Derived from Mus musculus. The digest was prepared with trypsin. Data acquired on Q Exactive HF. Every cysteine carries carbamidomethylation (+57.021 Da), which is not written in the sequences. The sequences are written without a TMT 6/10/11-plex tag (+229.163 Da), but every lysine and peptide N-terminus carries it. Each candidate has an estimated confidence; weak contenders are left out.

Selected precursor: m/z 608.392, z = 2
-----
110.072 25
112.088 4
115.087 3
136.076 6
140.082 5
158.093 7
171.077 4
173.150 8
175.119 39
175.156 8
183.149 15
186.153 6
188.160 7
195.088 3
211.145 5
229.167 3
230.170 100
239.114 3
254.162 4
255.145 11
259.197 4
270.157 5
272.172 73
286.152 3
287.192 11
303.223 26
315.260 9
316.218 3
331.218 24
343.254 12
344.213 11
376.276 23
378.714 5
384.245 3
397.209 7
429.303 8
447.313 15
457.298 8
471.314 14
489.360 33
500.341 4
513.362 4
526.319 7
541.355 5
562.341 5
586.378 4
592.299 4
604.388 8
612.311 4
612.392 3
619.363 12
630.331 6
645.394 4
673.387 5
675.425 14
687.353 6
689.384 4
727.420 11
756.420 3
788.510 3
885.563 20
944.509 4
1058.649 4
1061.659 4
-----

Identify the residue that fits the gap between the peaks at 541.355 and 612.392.
A difference of 71.037 is observed; it matches alanine (A), residue mass 71.037.

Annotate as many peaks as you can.
y1 +K at 376.28, y2 +L at 489.36, y3 +D at 604.39, y4 +A at 675.43, y5 +I at 788.51, y6 +P at 885.56, b1 +T at 331.22, b3 +PI at 541.36, b4 +A at 612.39, b5 +D at 727.42, y3-H2O at 586.38, a1 at 303.22, a3 at 513.36, int. PIAD at 397.21, cleaved tag at 230.17

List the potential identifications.
1. TPIADLK (confidence 99%)

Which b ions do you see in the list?
b1, b3, b4 and b5.

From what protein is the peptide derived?
Titin (Ttn, A2ASS6), residues 19544 to 19550.

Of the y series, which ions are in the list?
y1, y2, y3, y4, y5 and y6.